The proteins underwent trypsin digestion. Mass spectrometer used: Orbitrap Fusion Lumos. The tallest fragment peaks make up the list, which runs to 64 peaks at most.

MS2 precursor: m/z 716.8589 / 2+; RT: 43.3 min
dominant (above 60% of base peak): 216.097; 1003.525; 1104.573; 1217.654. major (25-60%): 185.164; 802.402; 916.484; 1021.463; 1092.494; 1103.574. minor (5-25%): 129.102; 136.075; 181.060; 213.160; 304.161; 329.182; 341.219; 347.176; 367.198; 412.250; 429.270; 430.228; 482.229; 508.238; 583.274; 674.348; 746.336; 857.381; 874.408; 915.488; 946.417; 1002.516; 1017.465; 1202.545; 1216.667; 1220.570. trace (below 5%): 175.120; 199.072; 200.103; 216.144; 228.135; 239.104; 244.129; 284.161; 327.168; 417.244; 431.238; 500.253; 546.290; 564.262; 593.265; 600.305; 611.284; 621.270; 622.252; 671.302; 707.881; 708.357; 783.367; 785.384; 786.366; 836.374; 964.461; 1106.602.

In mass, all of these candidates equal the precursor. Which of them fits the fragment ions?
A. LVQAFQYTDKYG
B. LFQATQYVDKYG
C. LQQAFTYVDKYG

Select A (LVQAFQYTDKYG). Looking at matched b and y ions, we get 12 for A, 3 for B and 3 for C.

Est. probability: 0.99
Peak assignments:
- imm. Y, 136.075
- a2, 185.164
- b2, 213.160
- y2, 239.104
- b3, 341.219
- y3, 367.198
- b4, 412.250
- y4, 482.229
- YTDK internal, 508.238
- y5, 583.274
- p-NH3++, 708.357
- y6, 746.336
- y7-NH3, 857.381
- y7, 874.408
- y8, 1021.463
- y9, 1092.494
- y10-H2O, 1202.545
- y10, 1220.570